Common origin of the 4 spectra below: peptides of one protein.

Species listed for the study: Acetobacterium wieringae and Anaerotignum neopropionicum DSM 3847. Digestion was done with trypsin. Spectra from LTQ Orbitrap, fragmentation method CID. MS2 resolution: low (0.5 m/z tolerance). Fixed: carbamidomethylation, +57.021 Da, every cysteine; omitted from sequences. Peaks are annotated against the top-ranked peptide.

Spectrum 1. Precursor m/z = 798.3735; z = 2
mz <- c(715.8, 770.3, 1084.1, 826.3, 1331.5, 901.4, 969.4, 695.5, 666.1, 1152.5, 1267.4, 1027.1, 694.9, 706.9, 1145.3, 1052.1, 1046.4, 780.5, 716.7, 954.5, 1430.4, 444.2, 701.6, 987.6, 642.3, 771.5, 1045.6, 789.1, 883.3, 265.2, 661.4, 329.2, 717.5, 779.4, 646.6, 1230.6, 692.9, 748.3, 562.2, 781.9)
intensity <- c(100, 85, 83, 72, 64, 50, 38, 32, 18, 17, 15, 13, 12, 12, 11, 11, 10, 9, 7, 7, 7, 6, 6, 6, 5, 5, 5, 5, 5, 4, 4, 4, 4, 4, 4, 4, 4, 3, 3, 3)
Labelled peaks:
265.2 y2
695.5 y6
826.3 y7
954.5 y8
1152.5 y10
1267.4 y11
329.2 b4
444.2 b5
642.3 b7
770.3 b8
901.4 b9
1145.3 b11
1331.5 b13
1430.4 b14
883.3 b9-H2O
Match: SLGADPTQMPFGEVF
Match confidence: very high

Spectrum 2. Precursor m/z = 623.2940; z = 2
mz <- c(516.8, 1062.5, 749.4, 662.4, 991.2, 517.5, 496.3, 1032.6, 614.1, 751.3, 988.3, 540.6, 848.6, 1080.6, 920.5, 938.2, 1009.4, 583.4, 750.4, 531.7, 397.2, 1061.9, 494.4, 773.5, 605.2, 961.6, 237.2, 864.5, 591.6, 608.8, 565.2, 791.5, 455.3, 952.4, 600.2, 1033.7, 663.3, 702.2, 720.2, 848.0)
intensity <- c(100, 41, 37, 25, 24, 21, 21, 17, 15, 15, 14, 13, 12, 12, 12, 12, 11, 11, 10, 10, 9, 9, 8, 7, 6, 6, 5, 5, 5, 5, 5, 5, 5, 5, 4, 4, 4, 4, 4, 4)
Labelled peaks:
237.2 y2
455.3 y4
988.3 y9
720.2 b6
791.5 b7
938.2 b8
1009.4 b9
1080.6 b10
540.6 b10^2+
702.2 b6-H2O
920.5 b8-H2O
991.2 b9-H2O
1062.5 b10-H2O
614.1 p-H2O^2+
Match: EKFGEEAFAAF
Match confidence: very high

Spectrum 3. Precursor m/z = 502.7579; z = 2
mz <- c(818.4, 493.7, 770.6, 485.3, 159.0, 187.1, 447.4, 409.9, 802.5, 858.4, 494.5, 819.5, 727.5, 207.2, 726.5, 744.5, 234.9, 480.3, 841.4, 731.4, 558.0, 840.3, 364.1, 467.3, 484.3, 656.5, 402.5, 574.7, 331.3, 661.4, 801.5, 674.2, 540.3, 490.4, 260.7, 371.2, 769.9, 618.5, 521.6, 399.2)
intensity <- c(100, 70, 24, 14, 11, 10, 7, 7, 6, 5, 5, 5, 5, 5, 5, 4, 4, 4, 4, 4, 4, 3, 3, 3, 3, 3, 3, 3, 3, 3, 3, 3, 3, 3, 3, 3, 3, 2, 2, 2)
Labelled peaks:
447.4 y3
731.4 y6
818.4 y7
409.9 y7^2+
187.1 b2
331.3 b4
744.5 b7
858.4 b8
540.3 b6-H2O
726.5 b7-H2O
840.3 b8-H2O
841.4 b8-NH3
493.7 p-H2O^2+
819.5 y7 isotope
Match: SVSGNIWNK
Match confidence: high

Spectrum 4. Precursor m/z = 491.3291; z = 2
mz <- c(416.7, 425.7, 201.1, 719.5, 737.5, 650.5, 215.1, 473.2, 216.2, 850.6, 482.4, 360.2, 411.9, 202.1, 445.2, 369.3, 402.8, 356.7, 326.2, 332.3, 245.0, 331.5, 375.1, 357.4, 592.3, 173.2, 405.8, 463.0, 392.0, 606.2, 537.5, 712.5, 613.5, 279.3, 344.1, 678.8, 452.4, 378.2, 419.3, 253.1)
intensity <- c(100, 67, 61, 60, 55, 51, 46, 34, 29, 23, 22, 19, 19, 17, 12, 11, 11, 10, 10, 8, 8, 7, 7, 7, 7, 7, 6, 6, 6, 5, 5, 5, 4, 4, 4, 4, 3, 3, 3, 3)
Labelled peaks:
332.3 y3
445.2 y4
613.5 y6
712.5 y7
369.3 b3
537.5 b5
650.5 b6
737.5 b7
850.6 b8
253.1 b2-NH3
719.5 b7-H2O
425.7 b8^2+ or y8-H2O^2+
482.4 p-H2O^2+
Match: IRVPAISLL
Match confidence: very high

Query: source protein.
2,3-diketo-L-gulonate-binding periplasmic protein YiaO (yiaO_4, A0A136WDE6, Anaerotignum neopropionicum).

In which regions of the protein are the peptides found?
IRVPAISLL (189-197), SLGADPTQMPFGEVF (203-217), SVSGNIWNK (260-268), EKFGEEAFAAF (334-344).

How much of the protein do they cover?
They cover 44 of 349 residues (13%).